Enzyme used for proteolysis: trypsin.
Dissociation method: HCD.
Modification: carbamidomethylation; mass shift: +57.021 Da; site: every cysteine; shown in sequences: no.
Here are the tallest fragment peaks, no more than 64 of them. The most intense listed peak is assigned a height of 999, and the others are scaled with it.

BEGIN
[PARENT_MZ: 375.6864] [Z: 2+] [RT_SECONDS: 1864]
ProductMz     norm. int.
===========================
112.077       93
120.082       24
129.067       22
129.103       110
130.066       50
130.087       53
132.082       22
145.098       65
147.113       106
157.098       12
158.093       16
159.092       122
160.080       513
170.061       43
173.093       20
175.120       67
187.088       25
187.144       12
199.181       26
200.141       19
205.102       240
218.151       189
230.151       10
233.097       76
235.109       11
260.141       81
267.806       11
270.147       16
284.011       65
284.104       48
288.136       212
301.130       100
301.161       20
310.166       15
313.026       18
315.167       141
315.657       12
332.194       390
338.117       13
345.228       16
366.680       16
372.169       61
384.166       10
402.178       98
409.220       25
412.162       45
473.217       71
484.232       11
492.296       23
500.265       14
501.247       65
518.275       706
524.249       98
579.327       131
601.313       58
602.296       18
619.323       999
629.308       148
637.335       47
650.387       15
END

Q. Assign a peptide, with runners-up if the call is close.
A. MTWNAK
Chance of being right: 0.99

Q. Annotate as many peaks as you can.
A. 147.113 (y1) | 218.151 (y2) | 332.194 (y3) | 518.275 (y4) | 619.323 (y5) | 310.166 (y5++) | 233.097 (b2) | 129.103 (y1-H2O) | 130.087 (y1-NH3) | 200.141 (y2-H2O) | 315.167 (y3-NH3) | 500.265 (y4-H2O) | 501.247 (y4-NH3) | 601.313 (y5-H2O) | 602.296 (y5-NH3) | 301.161 (y5-H2O++) | 205.102 (a2) | 366.680 (prec-H2O++) | 260.141 (internal-TW-CO) | 288.136 (internal-TW) | 301.130 (internal-WN) | 372.169 (internal-WNA) | 384.166 (internal-TWN-H2O) | 402.178 (internal-TWN) | 473.217 (internal-TWNA) | 159.092 (imm(W))

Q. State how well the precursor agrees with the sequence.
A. That is an error of +6.9 ppm, since the calculated m/z is 375.6838.